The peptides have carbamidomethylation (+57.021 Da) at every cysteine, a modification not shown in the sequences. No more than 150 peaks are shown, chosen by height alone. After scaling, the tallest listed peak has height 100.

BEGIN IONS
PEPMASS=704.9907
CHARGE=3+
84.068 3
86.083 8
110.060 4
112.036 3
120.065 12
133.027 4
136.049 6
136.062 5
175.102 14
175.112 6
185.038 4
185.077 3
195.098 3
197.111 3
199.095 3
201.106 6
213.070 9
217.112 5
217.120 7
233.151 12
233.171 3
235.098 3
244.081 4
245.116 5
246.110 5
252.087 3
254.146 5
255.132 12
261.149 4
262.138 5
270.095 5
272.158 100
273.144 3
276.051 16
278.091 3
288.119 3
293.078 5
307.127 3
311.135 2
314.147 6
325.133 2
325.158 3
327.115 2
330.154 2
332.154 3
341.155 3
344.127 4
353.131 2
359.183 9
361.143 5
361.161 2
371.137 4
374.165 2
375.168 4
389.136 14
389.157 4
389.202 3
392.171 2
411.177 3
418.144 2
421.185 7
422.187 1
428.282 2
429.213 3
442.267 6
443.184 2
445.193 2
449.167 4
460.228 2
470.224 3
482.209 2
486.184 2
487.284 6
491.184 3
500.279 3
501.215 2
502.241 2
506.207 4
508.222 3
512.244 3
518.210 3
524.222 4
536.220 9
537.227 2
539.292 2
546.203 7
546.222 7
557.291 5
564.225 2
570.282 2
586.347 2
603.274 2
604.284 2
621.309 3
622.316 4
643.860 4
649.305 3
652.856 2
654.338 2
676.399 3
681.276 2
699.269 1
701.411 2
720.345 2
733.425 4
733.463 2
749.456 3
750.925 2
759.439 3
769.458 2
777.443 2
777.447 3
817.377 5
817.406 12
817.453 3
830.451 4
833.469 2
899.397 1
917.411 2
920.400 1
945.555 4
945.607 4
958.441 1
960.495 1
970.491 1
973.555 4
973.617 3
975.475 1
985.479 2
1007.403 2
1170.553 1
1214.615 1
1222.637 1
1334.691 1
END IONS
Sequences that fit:
#1 FICDIYNPDGTPFEGDPR 60%
Neutral mass: 2111.950 Da
Peak annotations:
mz,ion
421.185,b3
422.187,b3 M+1
508.222,a4
518.210,b4-H2O
536.220,b4
537.227,b4 M+1
621.309,a5
649.305,b5
720.345,y6
817.377,y7
958.441,y9-NH3

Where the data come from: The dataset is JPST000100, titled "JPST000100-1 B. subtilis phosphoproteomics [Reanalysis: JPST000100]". The sample was prepared from Bacillus subtilis. Digest: trypsin. Instrument | TripleTOF 5600.